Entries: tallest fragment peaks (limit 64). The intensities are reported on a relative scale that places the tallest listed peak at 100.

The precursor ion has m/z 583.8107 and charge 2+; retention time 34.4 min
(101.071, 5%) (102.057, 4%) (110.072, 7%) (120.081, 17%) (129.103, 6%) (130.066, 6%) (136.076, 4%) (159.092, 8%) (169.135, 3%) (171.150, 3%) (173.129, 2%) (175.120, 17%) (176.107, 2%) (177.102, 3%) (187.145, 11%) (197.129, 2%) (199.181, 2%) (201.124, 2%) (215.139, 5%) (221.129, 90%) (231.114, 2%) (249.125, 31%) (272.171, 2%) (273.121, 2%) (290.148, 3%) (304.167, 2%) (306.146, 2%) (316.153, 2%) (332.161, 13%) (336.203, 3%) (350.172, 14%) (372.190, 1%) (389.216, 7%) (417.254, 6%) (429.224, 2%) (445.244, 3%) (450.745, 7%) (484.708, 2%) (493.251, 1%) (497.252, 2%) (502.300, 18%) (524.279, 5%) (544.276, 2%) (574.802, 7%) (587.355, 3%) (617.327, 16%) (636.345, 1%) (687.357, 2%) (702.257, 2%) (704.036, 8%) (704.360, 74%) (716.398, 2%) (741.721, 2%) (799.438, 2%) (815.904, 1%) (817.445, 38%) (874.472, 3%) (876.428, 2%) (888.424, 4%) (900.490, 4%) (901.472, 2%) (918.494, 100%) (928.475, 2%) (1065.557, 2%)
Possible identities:
1) TFTLSDIVDR, very high
Modifications: none | Chemical formula: C51H83N13O18 | Mass error: +7.7 ppm | Share of listed intensity explained: 82% | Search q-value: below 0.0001 | Protein: Heat shock protein, Hsp20 family (DVU_2442, Q729B0) | Position in protein: 76-85 | Protein's organism: Nitratidesulfovibrio vulgaris | Measured neutral mass: 1165.607 Da
Explained peaks: 120.081 (immonium F); 173.129 (internal LS-CO); 175.120 (y1); 187.145 (internal TL-CO); 197.129 (internal TL-H2O); 201.124 (internal LS); 215.139 (internal TL); 221.129 (a2); 231.114 (b2-H2O); 249.125 (b2); 273.121 (y2-NH3); 290.148 (y2); 316.153 (internal LSD); 332.161 (b3-H2O); 350.172 (b3); 372.190 (y3-NH3); 389.216 (y3); 445.244 (b4-H2O); 450.745 (y8-H2O^2+); 502.300 (y4); 524.279 (y9-H2O^2+); 574.802 (precursor-H2O^2+); 617.327 (y5); 704.360 (y6); 799.438 (y7-H2O); 817.445 (y7); 900.490 (y8-H2O); 901.472 (y8-NH3); 918.494 (y8); 1065.557 (y9)

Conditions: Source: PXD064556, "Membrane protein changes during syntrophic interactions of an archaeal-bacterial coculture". Species in the dataset: Nitratidesulfovibrio vulgaris str. Hildenborough and Methanococcus maripaludis S2. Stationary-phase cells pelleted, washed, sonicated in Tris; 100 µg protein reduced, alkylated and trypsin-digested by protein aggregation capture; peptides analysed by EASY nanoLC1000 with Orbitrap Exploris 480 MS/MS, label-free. For digestion, trypsin was used. The fragmentation method was HCD, and the measurements were made on Orbitrap Exploris 480.